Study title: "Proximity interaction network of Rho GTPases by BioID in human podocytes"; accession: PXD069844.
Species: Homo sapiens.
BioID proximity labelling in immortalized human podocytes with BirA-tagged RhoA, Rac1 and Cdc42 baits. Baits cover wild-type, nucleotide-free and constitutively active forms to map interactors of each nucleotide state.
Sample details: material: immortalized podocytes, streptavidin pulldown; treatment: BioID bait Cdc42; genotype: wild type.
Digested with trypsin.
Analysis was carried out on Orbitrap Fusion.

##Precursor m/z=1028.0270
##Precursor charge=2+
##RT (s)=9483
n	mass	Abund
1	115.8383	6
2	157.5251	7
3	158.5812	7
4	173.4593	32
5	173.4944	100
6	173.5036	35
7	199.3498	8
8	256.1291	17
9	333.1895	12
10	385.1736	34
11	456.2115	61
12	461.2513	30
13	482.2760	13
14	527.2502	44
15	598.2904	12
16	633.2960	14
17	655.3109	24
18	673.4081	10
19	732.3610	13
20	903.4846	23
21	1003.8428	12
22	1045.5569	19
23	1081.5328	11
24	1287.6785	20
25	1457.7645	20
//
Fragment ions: 333.19 (y3 +ASR); 461.25 (y4 +Q); 673.41 (y6 +LV); 903.48 (y8 +TE); 1045.56 (y10 +AA); 1287.68 (y12 +NQ); 1457.76 (y14 +GL); 256.13 (b2 +(fo)-LN); 385.17 (b3 +E); 456.21 (b4 +A); 527.25 (b5 +A); 598.29 (b6 +A); 655.31 (b7 +G); 1081.53 (b11)
Candidates: {"(fo)-LNEAAAGLNQAATELVQASR": "90%"}
Calculated monoisotopic mass: 2054.0392 Da | Precursor mass error: +0.1 ppm | Intensity explained: 58% | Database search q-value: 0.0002 | Source protein: Talin-1 (TLN1, Q9Y490) | Residues: 1242-1261 | Species: Homo sapiens | Measured neutral mass: 2054.039 Da